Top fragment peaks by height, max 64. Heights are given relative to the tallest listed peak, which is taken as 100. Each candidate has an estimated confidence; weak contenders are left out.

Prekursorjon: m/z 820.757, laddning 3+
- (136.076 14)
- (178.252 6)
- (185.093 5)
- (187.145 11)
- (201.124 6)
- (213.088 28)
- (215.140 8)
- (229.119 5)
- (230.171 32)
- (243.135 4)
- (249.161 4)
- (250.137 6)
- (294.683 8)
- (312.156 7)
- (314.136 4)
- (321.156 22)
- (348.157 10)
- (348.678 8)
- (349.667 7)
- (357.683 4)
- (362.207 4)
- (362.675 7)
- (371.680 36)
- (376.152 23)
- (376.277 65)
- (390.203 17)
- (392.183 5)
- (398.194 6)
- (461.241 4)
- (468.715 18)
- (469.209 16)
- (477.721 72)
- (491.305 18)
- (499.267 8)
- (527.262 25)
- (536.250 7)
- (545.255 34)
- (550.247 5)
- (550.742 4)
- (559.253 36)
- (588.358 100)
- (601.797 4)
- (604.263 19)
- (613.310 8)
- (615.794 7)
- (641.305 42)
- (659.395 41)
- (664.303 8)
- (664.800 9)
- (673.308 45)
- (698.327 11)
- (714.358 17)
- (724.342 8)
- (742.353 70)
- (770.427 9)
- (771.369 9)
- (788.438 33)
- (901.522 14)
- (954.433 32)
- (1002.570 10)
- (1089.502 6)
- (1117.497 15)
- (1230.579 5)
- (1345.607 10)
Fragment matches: y1 +K(+229.16) = 376.28 | y2 +D = 491.31 | y3 +P = 588.36 | y3++ = 294.68 | y4 +A = 659.40 | y5 +E = 788.44 | y6 +I = 901.52 | y7 +T = 1002.57 | b1 +(+229.16)-C(+57.02) = 390.20 | b2 +H = 527.26 | b3 +N = 641.31 | b3++ = 321.16 | b4 +T = 742.35 | b4++ = 371.68 | b6 +PD = 954.43 | b6++ = 477.72 | b7 +Y = 1117.50 | b7++ = 559.25 | b8 +I = 1230.58 | b8++ = 615.79 | b9 +D = 1345.61 | b9++ = 673.31 | y5-H2O = 770.43 | b4-H2O = 724.34 | b4-H2O++ = 362.68 | b6-H2O++ = 468.72 | b6-NH3++ = 469.21 | b7-H2O++ = 550.25 | b7-NH3++ = 550.74 | b9-H2O++ = 664.30 | b9-NH3++ = 664.80 | b11-H2O++ = 771.37 | a1 = 362.21 | a2 = 499.27 | a3 = 613.31 | a4 = 714.36 | a7 = 1089.50 | int. PD-CO = 185.09 | int. LT-CO = 187.15 | int. ID-CO = 201.12 | int. PD = 213.09 | int. LT = 215.14 | int. ID = 229.12 | int. IE = 243.14 | int. TPD = 314.14 | int. PDY = 376.15 | int. DYI = 392.18 | int. PDYID = 604.26 | imm. Y = 136.08 | intact tag = 230.17
Rank 1: (+229.16)-C(+57.02)HNTPDYIDLTIEAPDK(+229.16) 99%
Modifications: a TMT 6/10/11-plex tag on the N-terminus, carbamidomethylation on C1 and a TMT 6/10/11-plex tag on K17; Theoretical neutral mass: 2459.2408 Da; Stretches of unproven order: P5-D6

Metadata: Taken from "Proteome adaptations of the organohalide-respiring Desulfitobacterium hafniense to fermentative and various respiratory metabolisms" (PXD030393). This one is from Desulfitobacterium hafniense DCB-2. Sample details: strain: DCB-2; material: cells; extract: OFF-Gel peptide fraction; fraction: 01. The digesting enzyme was trypsin. The measurements used Orbitrap Fusion Lumos as the mass spectrometer and HCD for fragmentation.